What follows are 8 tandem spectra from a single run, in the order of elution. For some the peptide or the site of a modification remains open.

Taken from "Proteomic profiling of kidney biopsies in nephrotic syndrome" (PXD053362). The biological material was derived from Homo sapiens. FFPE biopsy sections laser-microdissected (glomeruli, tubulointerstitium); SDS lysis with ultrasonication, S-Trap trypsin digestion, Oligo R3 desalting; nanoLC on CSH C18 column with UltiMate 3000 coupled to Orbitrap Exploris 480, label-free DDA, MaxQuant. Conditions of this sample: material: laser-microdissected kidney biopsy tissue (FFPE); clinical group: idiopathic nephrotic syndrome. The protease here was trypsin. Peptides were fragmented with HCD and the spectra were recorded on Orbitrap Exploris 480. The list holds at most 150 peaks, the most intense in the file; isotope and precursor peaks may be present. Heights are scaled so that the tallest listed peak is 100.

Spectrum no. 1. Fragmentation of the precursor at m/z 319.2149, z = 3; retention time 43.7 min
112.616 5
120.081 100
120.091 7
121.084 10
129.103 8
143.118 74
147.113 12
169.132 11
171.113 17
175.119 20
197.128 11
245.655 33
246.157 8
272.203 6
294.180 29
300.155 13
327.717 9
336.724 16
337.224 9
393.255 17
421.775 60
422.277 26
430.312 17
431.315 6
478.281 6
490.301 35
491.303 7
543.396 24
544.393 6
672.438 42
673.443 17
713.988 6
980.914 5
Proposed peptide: IGIEIIK(me)R, probability 0.90
Calculated monoisotopic mass: 954.6226 Da
Order not shown by the fragments: I6-K7
Peak identities:
143.118 a2
171.113 b2
175.119 y1
272.203 y4^2
300.155 int. GIE
327.717 y5-H2O^2
336.724 y5^2
337.224 y5^2 iso1
421.775 y7^2
422.277 y7^2 iso1
430.312 y3
431.315 y3 iso1
543.396 y4
672.438 y5
673.443 y5 iso1

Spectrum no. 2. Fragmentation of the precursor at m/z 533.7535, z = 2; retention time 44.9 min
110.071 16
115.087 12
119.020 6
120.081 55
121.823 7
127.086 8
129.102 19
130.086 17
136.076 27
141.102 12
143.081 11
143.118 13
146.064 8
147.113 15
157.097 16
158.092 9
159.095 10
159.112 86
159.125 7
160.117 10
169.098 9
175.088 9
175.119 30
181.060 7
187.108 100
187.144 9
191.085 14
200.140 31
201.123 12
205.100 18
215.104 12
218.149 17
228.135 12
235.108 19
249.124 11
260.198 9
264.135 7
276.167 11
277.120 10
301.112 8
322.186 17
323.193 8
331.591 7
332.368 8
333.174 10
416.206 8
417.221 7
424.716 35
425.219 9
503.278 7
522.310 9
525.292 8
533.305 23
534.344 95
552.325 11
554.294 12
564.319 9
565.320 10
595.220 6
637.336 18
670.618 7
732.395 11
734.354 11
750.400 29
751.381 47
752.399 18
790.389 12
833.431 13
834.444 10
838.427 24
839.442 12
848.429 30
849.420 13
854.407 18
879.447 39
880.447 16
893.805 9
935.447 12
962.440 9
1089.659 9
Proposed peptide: MSPNDFVTR, probability 0.99
Calculated monoisotopic mass: 1065.4913 Da
Order not shown by the fragments: F6-V7
Peak identities:
120.081 immonium F
158.092 y1-NH3
175.119 y1
191.085 a2
276.167 y2
416.206 y7-NH3^2
424.716 y7^2
425.219 y7^2 iso1
522.310 y4
637.336 y5
734.354 y6-NH3
751.381 y6
848.429 y7
935.447 y8

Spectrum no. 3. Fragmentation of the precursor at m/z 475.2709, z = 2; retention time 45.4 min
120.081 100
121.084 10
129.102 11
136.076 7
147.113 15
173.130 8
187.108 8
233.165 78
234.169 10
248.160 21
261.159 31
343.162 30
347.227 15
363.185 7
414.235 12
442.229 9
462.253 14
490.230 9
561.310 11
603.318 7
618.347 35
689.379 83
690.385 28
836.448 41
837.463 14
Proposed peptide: IFAGVDVTK, probability 0.99
Calculated monoisotopic mass: 948.5280 Da
Order not shown by the fragments: G4-V5
Peak identities:
120.081 immonium F
121.084 immonium F iso1
129.102 y1-H2O
147.113 y1
233.165 a2
234.169 a2 iso1
248.160 y2
261.159 b2
343.162 int. AGVD
347.227 y3
462.253 y4
603.318 b6
618.347 y6
689.379 y7
690.385 y7 iso1
836.448 y8

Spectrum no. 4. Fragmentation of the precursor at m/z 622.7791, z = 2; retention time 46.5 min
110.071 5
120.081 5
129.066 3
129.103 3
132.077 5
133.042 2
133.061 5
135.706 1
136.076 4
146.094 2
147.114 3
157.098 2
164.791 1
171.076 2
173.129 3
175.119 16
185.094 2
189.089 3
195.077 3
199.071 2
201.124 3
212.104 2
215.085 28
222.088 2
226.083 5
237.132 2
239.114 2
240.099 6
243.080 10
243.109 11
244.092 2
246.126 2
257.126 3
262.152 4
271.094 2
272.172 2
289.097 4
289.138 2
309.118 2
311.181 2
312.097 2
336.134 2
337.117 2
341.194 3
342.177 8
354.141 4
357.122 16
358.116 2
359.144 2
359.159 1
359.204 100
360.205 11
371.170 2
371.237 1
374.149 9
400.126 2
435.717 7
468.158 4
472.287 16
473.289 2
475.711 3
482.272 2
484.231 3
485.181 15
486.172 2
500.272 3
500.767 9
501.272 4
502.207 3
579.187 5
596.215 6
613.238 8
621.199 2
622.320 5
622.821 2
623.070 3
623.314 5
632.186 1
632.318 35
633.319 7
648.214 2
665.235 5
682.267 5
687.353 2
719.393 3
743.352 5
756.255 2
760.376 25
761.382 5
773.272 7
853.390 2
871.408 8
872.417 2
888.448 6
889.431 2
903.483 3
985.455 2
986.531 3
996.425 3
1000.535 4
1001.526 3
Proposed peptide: C(cam)VNQ(-nh3)QC(cam)IPSR, probability 0.35; C(cam)VN(-nh3)QQC(cam)IPSR, probability 0.30; anything else, probability 0.35
Too few site-determining ions to place the modification firmly.
Peak identities, assuming the first:
133.042 a1
175.119 y1
212.104 int. Q(-nh3)Q-CO
226.083 int. NQ(-nh3)
240.099 int. Q(-nh3)Q
262.152 y2
289.097 int. QC(cam)
341.194 y3-H2O
342.177 y3-NH3
354.141 int. NQ(-nh3)Q
357.122 b3-NH3
359.204 y3
360.205 y3 iso1
374.149 b3
400.126 int. Q(-nh3)QC(cam)
468.158 b4-NH3
472.287 y4
473.289 y4 iso1
485.181 b4
596.215 b5-NH3
613.238 b5
632.318 y5
633.319 y5 iso1
743.352 y6-NH3
760.376 y6
761.382 y6 iso1
773.272 b6
853.390 y7-H2O
871.408 y7
872.417 y7 iso1
985.455 y8

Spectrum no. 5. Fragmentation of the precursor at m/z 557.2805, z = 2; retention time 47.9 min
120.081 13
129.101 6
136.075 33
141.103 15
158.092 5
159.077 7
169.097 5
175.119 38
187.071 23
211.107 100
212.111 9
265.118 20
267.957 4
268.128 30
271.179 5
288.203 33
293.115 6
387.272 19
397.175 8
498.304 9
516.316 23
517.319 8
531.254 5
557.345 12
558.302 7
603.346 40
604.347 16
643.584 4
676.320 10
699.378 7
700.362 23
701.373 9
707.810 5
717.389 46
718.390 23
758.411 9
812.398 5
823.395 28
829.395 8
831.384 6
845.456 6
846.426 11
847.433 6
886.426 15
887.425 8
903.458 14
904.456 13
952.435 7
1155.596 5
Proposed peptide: IN(-nh3)GENSEVIR, probability 0.75; anything else, probability 0.25
Peak identities:
158.092 y1-NH3
159.077 int. GE-CO
175.119 y1
187.071 int. GE
211.107 b2
212.111 b2 iso1
268.128 b3
271.179 y2-NH3
288.203 y2
387.272 y3
397.175 b4
498.304 y4-H2O
516.316 y4
517.319 y4 iso1
603.346 y5
604.347 y5 iso1
699.378 y6-H2O
700.362 y6-NH3
717.389 y6
718.390 y6 iso1
829.395 y7-NH3
846.426 y7
847.433 y7 iso1
886.426 y8-NH3
887.425 y8-NH3 iso1
903.458 y8
904.456 y8 iso1

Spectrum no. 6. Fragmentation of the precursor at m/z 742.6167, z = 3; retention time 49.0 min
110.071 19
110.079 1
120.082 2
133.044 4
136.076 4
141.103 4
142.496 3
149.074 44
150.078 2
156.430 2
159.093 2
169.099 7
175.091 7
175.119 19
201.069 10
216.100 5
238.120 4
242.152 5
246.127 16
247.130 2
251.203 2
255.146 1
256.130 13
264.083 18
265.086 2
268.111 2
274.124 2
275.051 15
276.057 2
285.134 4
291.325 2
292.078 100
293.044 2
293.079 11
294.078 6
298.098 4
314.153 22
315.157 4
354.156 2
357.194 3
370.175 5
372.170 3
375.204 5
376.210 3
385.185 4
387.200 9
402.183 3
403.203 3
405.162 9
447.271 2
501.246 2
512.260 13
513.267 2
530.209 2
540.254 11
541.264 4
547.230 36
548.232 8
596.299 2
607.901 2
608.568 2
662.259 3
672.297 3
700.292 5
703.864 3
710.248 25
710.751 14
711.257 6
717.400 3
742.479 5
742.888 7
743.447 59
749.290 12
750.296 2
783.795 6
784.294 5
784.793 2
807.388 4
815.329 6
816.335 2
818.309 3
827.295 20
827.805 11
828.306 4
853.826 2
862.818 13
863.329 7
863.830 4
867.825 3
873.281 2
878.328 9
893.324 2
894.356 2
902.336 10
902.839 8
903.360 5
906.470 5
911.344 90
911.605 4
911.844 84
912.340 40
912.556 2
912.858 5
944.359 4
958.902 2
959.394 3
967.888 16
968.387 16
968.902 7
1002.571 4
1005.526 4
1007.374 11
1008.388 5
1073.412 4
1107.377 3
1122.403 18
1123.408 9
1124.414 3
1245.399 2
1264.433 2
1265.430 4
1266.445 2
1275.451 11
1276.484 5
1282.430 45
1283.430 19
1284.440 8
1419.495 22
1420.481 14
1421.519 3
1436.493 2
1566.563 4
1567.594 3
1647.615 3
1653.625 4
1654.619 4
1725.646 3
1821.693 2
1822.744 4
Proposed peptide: MC(cam)IPASFHC(cam)DEESDC(cam)PDR, probability 0.99
Calculated monoisotopic mass: 2224.8282 Da
Order not shown by the fragments: M1-C2, P16-D17
Peak identities:
110.071 immonium H
120.082 immonium F
133.044 immonium C(cam)
141.103 int. PA-CO
169.099 int. PA
175.119 y1
238.120 int. PAS-H2O
246.127 int. C(cam)I-CO
247.130 int. C(cam)I-CO iso1
256.130 int. PAS
264.083 a2
265.086 a2 iso1
274.124 int. C(cam)I
285.134 int. FH
292.078 b2
293.079 b2 iso1
298.098 int. HC(cam)
354.156 int. SFH-H2O
370.175 y3-NH3
372.170 int. SFH
387.200 y3
405.162 b3
530.209 y4-NH3
540.254 int. PASFH
547.230 y4
548.232 y4 iso1
607.901 y15^3
662.259 y5
700.292 int. PASFHC(cam)
710.248 y11^2
710.751 y11^2 iso1
711.257 y11^2 iso2
749.290 y6
750.296 y6 iso1
827.295 y13^2
862.818 y14^2
878.328 y7
902.336 y15-H2O^2
902.839 y15-H2O^2 iso1
911.344 y15^2
911.844 y15^2 iso1
912.340 y15^2 iso2
967.888 y16^2
968.387 y16^2 iso1
1007.374 y8
1122.403 y9
1123.408 y9 iso1
1124.414 y9 iso2
1264.433 y10-H2O
1265.430 y10-H2O iso1
1282.430 y10
1283.430 y10 iso1
1284.440 y10 iso2
1419.495 y11
1566.563 y12
1821.693 y15

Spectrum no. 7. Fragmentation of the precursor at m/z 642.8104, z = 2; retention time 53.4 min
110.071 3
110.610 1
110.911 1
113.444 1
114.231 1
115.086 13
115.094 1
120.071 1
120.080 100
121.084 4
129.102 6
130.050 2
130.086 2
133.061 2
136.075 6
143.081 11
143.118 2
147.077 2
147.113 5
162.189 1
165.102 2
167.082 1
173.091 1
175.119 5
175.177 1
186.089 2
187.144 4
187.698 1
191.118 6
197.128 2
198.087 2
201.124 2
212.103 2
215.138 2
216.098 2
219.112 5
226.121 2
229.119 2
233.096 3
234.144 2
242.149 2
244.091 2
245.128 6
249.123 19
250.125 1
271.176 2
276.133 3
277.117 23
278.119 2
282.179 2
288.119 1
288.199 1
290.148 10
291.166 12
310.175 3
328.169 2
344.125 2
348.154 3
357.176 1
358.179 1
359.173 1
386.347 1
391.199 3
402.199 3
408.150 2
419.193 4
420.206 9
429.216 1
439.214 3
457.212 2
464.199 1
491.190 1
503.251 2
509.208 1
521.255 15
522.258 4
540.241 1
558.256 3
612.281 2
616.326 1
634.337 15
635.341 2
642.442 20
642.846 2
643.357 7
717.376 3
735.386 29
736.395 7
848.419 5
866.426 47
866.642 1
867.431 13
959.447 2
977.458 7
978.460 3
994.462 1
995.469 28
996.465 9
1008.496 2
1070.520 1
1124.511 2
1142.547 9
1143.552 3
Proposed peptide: AAFEMTLTEGSK, probability 0.99
Calculated monoisotopic mass: 1283.6068 Da
Order not shown by the fragments: none
Peak identities:
115.086 a2
120.080 immonium F
121.084 immonium F iso1
129.102 y1-H2O
130.086 y1-NH3
143.081 b2
147.113 y1
187.144 int. TL-CO
191.118 int. AF-CO
197.128 int. TL-H2O
215.138 int. TL
219.112 int. AF
233.096 int. MT
234.144 y2
249.123 int. FE-CO
250.125 int. FE-CO iso1
277.117 int. FE
278.119 int. FE iso1
288.119 int. TEG
290.148 b3
291.166 y3
348.154 int. AFE
391.199 a4
402.199 y4-H2O
419.193 b4
420.206 y4
503.251 y5-H2O
509.208 int. FEMT
521.255 y5
522.258 y5 iso1
616.326 y6-H2O
634.337 y6
635.341 y6 iso1
717.376 y7-H2O
735.386 y7
736.395 y7 iso1
848.419 y8-H2O
866.426 y8
867.431 y8 iso1
977.458 y9-H2O
978.460 y9-H2O iso1
994.462 b9
995.469 y9
996.465 y9 iso1
1124.511 y10-H2O
1142.547 y10
1143.552 y10 iso1

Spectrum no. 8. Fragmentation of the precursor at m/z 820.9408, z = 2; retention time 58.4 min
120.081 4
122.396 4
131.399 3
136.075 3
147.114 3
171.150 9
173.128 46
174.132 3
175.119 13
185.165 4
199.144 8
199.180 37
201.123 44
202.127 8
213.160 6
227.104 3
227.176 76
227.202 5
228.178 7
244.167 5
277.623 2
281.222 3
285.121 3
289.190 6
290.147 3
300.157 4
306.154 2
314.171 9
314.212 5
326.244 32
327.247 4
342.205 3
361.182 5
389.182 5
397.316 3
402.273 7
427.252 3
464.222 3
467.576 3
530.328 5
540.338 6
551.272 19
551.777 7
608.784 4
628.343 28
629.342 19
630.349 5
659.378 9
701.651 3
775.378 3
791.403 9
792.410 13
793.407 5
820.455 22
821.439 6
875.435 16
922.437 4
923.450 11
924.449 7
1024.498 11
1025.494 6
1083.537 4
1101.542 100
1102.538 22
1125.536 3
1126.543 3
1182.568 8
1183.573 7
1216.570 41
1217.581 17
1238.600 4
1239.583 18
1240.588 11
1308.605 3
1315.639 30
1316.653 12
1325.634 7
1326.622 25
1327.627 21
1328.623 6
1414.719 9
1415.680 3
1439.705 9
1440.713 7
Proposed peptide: no peptide assigned